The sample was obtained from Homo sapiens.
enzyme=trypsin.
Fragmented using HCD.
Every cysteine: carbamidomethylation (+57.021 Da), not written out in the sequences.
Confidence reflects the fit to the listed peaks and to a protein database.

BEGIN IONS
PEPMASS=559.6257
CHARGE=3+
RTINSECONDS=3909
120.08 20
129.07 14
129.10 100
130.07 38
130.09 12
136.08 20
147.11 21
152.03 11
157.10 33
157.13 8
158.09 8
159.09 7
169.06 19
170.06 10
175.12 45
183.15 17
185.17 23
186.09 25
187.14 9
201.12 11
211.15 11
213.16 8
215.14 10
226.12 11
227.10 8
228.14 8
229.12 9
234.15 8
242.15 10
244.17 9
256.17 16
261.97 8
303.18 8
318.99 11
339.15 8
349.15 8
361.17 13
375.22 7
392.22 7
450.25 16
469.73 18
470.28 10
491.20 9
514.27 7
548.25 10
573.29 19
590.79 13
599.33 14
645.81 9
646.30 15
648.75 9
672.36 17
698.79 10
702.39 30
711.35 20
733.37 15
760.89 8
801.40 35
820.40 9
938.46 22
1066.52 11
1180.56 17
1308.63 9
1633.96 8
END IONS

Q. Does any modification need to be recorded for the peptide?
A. Yes, the peptide has carbamylation on the N-terminus.

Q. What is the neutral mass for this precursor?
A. Multiplying (m/z − 1.00728) by 3 gives a neutral mass of 1675.855 Da.

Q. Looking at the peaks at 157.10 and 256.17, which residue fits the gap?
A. A residue mass of 99.07, that of valine (V), matches the observed gap of 99.07.

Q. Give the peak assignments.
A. y1 +R 175.12, y4 +FNH 573.29, y5 +V 672.36, y6 +E 801.40, y7 +H 938.46, y7^2 469.73, y9 +GA 1066.52, y10 +N 1180.56, y10^2 590.79, y11 +Q 1308.63, y12^2 +L 711.35, y13^2 +V 760.89, b1 +[+43.0058]-I 157.10, b2 +V 256.17, y1-NH3 158.09, y11-H2O^2 645.81, y11-NH3^2 646.30, a1 129.10, GA internal 129.07, VL-CO internal 185.17, EV-CO internal 201.12, VL internal 213.16, EV internal 229.12, LQ internal 242.15, imm. F 120.08

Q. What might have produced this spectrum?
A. [+43.0058]-IVLQNGAHEVFNHR (0.99)

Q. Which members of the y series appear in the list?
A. y1, y4, y5, y6, y7, y9, y10, y11, y12 and y13.